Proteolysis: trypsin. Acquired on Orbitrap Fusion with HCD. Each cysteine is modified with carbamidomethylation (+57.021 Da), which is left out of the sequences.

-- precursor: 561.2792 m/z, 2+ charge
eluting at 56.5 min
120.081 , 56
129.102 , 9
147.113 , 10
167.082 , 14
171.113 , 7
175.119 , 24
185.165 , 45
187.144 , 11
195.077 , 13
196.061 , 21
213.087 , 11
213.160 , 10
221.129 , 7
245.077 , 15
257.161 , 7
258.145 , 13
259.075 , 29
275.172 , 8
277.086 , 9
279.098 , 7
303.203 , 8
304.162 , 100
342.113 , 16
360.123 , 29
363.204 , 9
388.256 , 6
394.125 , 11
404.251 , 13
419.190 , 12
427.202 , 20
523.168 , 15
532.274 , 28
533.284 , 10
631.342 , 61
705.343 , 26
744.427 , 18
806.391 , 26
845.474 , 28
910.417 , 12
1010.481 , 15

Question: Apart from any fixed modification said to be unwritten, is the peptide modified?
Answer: Yes, specifically oxidation on M2.

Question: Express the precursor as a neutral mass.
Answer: Mass (neutral) 1120.544 Da, computed as (m/z − 1.00728) × 2.

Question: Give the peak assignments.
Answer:
| m/z | ion |
|---|---|
| 175.119 | y1 |
| 304.162 | y2 |
| 419.190 | y3 |
| 532.274 | y4 |
| 631.342 | y5 |
| 744.427 | y6 |
| 845.474 | y7 |
| 277.086 | b2 |
| 213.087 | b2-CH4SO |
| 259.075 | b2-H2O |
| 360.123 | b3-H2O |
| 185.165 | IV-CO internal |
| 213.160 | IV internal |
| 245.077 | DE internal |

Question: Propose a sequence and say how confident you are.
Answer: EM[Oxidation]TIVLDER - near certain

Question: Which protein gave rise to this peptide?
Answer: OmpA family protein (HMPREF0397_2105, D5RFX0), residues 59 to 67.

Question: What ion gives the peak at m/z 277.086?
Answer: The ion b2 gives the peak at m/z 277.086; it corresponds to the first 2 residues (EM), charge 1+.

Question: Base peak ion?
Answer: Ion: y2. m/z: 304.162. Corresponds to the last 2 residues (ER), charge 1+.

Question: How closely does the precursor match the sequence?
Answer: Referenced to the computed m/z of 561.2790, the error is +0.4 ppm.